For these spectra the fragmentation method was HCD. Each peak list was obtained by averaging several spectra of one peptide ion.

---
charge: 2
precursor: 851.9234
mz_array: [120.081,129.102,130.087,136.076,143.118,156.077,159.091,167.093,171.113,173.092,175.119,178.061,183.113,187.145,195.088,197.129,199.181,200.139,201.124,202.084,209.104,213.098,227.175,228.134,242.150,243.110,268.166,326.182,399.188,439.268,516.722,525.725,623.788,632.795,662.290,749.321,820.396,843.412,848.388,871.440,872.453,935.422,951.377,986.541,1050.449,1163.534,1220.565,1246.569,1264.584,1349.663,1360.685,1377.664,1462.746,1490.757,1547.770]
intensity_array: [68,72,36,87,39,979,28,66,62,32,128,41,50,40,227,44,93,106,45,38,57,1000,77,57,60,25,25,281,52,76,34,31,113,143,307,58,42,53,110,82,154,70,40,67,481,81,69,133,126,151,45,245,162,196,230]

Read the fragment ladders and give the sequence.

Charge 2+ and m/z 851.9234 put the neutral mass of the precursor at 1701.832 Da.

We read the y series from the C-terminus, starting from water plus a proton (19.018):
y1 156.077: +137.059 = H
y2 213.098: +57.021 = G
y3 326.182: +113.084 = L/I
y4 439.268: +113.086 = L/I
The gap from the last y ion to the whole peptide (MH+) is 1263.57, which corresponds to residues left unassigned

From the N-terminus, the b series, with one proton (1.007) as its origin:
b ion 662.290: +661.283 = residues left unassigned
b ion 749.321: +87.031 = S
b ion 848.388: +99.067 = V
b ion 935.422: +87.034 = S
b ion 1050.449: +115.027 = D
b ion 1163.534: +113.085 = L/I
b ion 1264.584: +101.050 = T
b ion 1377.664: +113.080 = L/I
b ion 1490.757: +113.093 = L/I
b ion 1547.770: +57.013 = G
MH+ minus water minus the last b ion: 137.06 = H

What the steps support is <661.283>SVSDLTLLGH; they leave the rest open. Read L as L or I.

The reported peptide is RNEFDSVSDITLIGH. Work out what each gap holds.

The gap of 661.283 is RNEFD, calculated 661.282.
Its calculated mass is 1701.832 Da, and the precursor gives 1701.832.

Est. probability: 99%
Assigned peaks:
120.081  imm F
143.118  int IG-CO
156.077  y1
171.113  int IG
195.088  y2-H2O
199.181  int LI-CO
213.098  y2
227.175  int LI
326.182  y3
439.268  y4
516.722  b9-H2O++
525.725  b9++
623.788  b11-H2O++
632.795  b11++
662.290  b5
749.321  b6
820.396  a7
843.412  prec-NH3++
848.388  b7
935.422  b8
1050.449  b9
1163.534  b10
1246.569  b11-H2O
1264.584  b11
1349.663  a12
1377.664  b12
1462.746  a13
1490.757  b13
1547.770  b14